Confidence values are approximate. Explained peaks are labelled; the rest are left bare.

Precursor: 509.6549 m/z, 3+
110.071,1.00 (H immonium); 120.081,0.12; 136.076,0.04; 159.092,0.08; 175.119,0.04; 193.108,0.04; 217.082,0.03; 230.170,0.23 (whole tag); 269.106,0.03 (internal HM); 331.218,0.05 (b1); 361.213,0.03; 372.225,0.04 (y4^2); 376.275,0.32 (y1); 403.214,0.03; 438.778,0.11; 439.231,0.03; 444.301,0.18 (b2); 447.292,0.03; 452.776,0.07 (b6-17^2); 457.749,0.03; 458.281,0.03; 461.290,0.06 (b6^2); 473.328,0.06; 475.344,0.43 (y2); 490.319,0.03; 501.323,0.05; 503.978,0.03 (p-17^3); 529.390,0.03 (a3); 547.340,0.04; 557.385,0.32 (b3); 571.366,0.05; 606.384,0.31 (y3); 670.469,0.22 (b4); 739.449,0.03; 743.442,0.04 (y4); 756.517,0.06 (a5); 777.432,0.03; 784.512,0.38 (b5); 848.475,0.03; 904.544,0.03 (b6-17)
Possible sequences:
1. (+229.16)-TLLLNHMVK(+229.16), probability 0.99
Molecular formula: C64[13C]8H125N15[15N]2O16S
Error: +0.6 ppm
Matched intensity: 80%
Source protein: Transforming growth factor-beta-induced protein ig-h3 (Tgfbi, P82198)
Residues: 433-441
Taxon: Mus musculus

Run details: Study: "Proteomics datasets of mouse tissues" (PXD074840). Organism(s): Mus musculus. The sample: strain: C57BL/6N; sex: male and female mixed in TMT set. Cleavage enzyme: trypsin. Fragmentation: HCD; instrument: Orbitrap Exploris 240.